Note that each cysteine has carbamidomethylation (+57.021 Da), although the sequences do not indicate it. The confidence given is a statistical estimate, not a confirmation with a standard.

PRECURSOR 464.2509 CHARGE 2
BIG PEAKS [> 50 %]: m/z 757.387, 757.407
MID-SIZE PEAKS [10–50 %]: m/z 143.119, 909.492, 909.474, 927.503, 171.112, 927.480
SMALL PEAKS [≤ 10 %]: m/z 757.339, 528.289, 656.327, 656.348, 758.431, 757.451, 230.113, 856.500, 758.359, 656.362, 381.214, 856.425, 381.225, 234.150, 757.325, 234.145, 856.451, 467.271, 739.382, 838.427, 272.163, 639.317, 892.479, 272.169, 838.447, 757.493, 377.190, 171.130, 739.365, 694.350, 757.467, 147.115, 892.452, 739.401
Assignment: AVTQFFSK
Estimated probability: 0.99
Molecular formula: C44H66N10O12
Backbone bonds with an ion: 7 of 7
Residues the ladder does not order: none
Peak labels:
143.119,a2
147.115,y1
171.112,b2
230.113,int(TQ)
234.145,y2
272.163,b3
381.214,y3
528.289,y4
639.317,y5-NH3
656.348,y5
694.350,b6
739.382,y6-H2O
757.387,y6
838.447,y7-H2O
856.451,y7

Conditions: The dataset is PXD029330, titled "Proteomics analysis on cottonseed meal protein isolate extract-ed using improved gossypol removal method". The biological source of the sample is Gossypium hirsutum. Recorded for this sample: material: cottonseed meal protein isolate; treatment: gossypol removal (phosphoric acid in ethanol). Digest: trypsin. MS used: TripleTOF 6600.